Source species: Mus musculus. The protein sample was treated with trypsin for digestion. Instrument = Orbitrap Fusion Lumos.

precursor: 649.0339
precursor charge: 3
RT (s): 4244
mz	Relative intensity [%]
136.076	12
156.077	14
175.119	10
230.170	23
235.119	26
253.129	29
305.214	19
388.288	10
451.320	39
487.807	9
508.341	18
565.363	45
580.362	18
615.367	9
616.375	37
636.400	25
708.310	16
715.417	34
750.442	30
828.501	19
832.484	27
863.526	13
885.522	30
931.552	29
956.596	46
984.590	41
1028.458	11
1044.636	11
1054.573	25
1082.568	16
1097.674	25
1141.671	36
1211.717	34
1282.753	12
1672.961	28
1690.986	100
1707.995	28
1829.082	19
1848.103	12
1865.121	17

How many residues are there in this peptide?
13 amino acid residues.

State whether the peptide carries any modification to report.
Yes. Modification entry: a TMTpro tag on the N-terminus, phosphorylation on S4 and a TMTpro tag on K13.

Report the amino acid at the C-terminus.
The residue is lysine (K).

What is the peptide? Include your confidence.
(tmtpro)-RANS(ph)LGVLNAGGK(tmtpro)
Estimated confidence: confident, 99%
Not ruled out: none found

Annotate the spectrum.
ion	m/z
intact tag	305.214
y1+	451.320
y2+	508.341
y3+	565.363
prec-H3PO4+++	616.375
y4+	636.400
b4-H3PO4+	715.417
y5+	750.442
b5-H3PO4+	828.501
y6+	863.526
b6-H3PO4+	885.522
b7-H3PO4+	984.590
a7+	1054.573
b7+	1082.568
b8-H3PO4+	1097.674
b9-H3PO4+	1211.717
b10-H3PO4+	1282.753

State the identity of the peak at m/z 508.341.
The peak at m/z 508.341 is y2+: the last 2 residues (GK), charge 1+.

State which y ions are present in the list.
y1, y2, y3, y4, y5 and y6.

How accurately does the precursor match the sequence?
m/z calculated: 649.0340. Resulting error: -0.2 ppm.

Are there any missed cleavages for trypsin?
Missed cleavages: 1; C-terminal to R1.